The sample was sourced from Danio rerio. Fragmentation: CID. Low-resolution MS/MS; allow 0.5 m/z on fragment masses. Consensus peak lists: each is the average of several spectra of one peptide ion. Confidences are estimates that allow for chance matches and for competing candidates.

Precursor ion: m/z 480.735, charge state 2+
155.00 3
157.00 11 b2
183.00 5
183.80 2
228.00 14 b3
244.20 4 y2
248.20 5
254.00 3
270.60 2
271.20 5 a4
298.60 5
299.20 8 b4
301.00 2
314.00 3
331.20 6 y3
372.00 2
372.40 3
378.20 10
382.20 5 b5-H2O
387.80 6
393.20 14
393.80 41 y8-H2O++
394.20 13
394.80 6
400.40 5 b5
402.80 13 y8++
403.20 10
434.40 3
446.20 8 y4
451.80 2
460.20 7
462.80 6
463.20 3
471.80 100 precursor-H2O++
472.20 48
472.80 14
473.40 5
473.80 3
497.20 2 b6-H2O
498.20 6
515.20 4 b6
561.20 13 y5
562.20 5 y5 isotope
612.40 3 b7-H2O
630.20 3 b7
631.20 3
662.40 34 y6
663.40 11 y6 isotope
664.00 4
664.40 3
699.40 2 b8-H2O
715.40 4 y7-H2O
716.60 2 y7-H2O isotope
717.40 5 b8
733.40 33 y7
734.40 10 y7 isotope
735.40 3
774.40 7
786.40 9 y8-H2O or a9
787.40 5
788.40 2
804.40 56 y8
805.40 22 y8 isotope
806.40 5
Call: GVAATDDSPK
How sure: 99%
PTMs: none | Chemical formula: C39H65N11O17 | Matched intensity: 66% | Order not shown by the fragments: G1-V2, P9-K10